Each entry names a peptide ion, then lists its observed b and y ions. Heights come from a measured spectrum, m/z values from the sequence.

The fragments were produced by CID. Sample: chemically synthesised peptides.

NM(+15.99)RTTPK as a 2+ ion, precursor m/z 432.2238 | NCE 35
(147.1128 4) y1
(244.1656 57) y2
(262.0856 7) b2
(301.6847 5) y5^2+
(310.6447 4) b5^2+
(345.2133 9) y3
(359.1711 9) b6^2+
(375.2024 11) y6^2+
(418.1867 5) b3
(446.2609 4) y4
(519.2344 5) b4
(602.3621 14) y5
(620.2820 100) b5
(717.3348 2) b6

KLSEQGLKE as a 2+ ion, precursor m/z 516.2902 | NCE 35
(148.0604 2) y1
(242.1863 11) b2
(276.1554 23) y2
(329.2183 2) b3
(389.2395 2) y3
(395.7007 1) y7^2+
(442.7636 4) b8^2+
(446.2609 11) y4
(452.2427 16) y8^2+
(458.2609 15) b4
(574.3195 12) y5
(586.3195 5) b5
(643.3409 9) b6
(703.3621 6) y6
(756.4250 100) b7
(790.3941 64) y7
(884.5200 21) b8
(903.4782 53) y8

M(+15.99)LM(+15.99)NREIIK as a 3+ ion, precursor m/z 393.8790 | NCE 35
(147.1128 1) y1
(373.2809 100) y3
(386.7374 2) y6^2+
(460.7201 8) b7^2+
(516.7972 6) y8^2+
(522.2051 5) b4

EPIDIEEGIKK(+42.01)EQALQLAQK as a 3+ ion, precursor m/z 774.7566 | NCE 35
(275.1714 7) y2
(294.1792 4) y5^2+
(346.2085 17) y3
(386.2398 2) y7^2+
(450.2691 5) y8^2+
(455.2137 3) b4
(459.2926 23) y4
(514.7904 2) y9^2+
(562.7953 3) b10^2+
(568.2977 3) b5
(587.3511 28) y5
(599.8431 10) y10^2+
(647.8481 4) b11^2+
(663.8906 57) y11^2+
(697.3403 2) b6
(700.4352 39) y6
(712.3694 9) b12^2+
(720.4327 9) y12^2+
(748.9434 44) y13^2+
(811.9172 3) b14^2+
(813.4647 35) y14^2+
(826.3829 3) b7
(868.4593 18) b15^2+
(877.9860 100) y15^2+
(883.4044 3) b8
(899.5309 25) y8
(932.4885 7) b16^2+
(934.5280 22) y16^2+
(989.0306 4) b17^2+
(992.0415 41) y17^2+
(996.4884 4) b9
(1024.5492 9) b18^2+
(1028.5735 8) y9
(1048.5835 13) y18^2+
(1088.5785 13) b19^2+
(1124.5834 4) b10
(1198.6790 2) y10

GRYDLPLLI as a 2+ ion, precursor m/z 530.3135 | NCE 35
(245.1860 5) y2
(408.2242 5) b7^2+
(455.3228 10) y4
(464.7662 100) b8^2+
(501.8028 2) y8^2+
(605.3042 9) b5
(815.4410 12) b7
(928.5251 8) b8